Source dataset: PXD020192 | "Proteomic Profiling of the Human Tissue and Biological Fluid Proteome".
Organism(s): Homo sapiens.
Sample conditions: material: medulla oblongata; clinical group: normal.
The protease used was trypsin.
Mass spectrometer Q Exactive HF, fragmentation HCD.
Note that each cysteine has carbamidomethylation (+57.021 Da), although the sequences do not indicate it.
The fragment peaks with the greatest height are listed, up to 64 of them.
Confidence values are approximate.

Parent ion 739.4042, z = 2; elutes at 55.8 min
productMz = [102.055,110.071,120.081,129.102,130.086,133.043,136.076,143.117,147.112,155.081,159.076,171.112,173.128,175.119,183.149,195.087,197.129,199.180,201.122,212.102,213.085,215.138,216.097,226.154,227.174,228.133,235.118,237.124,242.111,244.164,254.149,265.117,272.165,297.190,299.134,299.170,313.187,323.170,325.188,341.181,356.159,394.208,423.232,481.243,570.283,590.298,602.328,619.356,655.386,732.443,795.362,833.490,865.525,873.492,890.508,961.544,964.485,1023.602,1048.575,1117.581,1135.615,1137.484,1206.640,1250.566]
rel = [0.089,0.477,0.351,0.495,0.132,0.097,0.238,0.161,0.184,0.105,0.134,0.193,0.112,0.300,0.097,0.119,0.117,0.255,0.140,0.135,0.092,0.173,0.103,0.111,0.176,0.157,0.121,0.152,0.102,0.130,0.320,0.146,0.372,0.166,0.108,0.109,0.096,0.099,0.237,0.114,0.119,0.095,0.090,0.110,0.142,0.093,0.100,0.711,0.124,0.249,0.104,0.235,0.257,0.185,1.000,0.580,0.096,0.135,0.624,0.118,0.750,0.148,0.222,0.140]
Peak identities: 175.119 y1, 423.232 y3, 619.356 y5, 732.443 y6, 833.490 y7, 890.508 y8, 961.544 y9, 1048.575 y10, 1135.615 y11, 1206.640 y12, 171.112 b2, 272.165 b3, 602.328 y5-NH3, 873.492 y8-NH3, 1117.581 y11-H2O, 254.149 b3-H2O, 325.188 b4-H2O, 570.283 b7-H2O, 143.117 a2, 244.164 a3, 159.076 GT internal, 173.128 VT-CO internal, 197.129 PV internal, 201.122 VT internal, 215.138 TL internal, 216.097 SAG internal, 120.081 imm F
Best candidate: LGTASSAGTLPVTFR (prob. 99%)
Modified residues: none | Chemical formula: C65H108N18O21 | Precursor error: +0.1 ppm | Share of listed intensity explained: 58% | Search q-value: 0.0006 | Neutral mass: 1476.794 Da | Cleavage: one end was not made by the enzyme | Residues the ladder does not order: L1-G2, P11-V12, T13-F14